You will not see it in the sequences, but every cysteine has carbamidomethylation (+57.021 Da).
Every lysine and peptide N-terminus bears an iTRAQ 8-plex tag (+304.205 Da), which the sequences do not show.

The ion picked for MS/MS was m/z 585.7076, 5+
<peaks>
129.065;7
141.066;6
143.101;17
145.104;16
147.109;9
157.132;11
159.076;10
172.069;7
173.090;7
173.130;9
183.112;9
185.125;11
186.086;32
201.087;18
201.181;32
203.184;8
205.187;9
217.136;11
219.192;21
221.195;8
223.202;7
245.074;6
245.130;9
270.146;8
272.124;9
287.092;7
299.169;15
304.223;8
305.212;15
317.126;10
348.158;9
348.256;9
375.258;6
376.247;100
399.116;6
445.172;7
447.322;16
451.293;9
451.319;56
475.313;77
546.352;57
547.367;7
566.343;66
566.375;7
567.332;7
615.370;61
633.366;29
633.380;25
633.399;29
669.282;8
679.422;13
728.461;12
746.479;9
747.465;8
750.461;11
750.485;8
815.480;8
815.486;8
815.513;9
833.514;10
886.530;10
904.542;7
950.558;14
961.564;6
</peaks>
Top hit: AVASISAGNDELIGQMIAEAIDK
Probability correct: 99%
Could also be: none in contention
Modifications: only the fixed ones
Formula: C112[13C]14H214N32[15N]2O42S
Calculated mass: 2923.5786 Da
Precursor mass error: -26.3 ppm
Explained intensity: 68%
Bonds covered: 13 of 22
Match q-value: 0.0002
Observed mass: 2923.502 Da
Peak annotations: internal AG (129.065); internal AS-H2O (141.066); internal AS (159.076); internal GN (172.069); internal AE-CO (173.090); internal GQ (186.086); internal AE (201.087); internal MI-CO (217.136); internal DE (245.074); internal MI (245.130); internal AEA (272.124); internal IGQ (299.169); cleaved tag (305.212); internal GQM (317.126); a1 (348.256); b1 (376.247); a2 (447.322); y1 (451.319); b2 (475.313); b3 (546.352); y2 (566.343); b4-H2O (615.370); b4 (633.380); y3 (679.422); b5-H2O (728.461); b5 (746.479); y4 (750.461); b6-H2O (815.486); b6 (833.514); b7-H2O (886.530); b7 (904.542); y6 (950.558); b8 (961.564)

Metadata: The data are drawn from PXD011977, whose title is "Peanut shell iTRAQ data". The sample material stems from Arachis hypogaea. The enzyme used for digestion was trypsin. The spectra were recorded on TripleTOF 5600.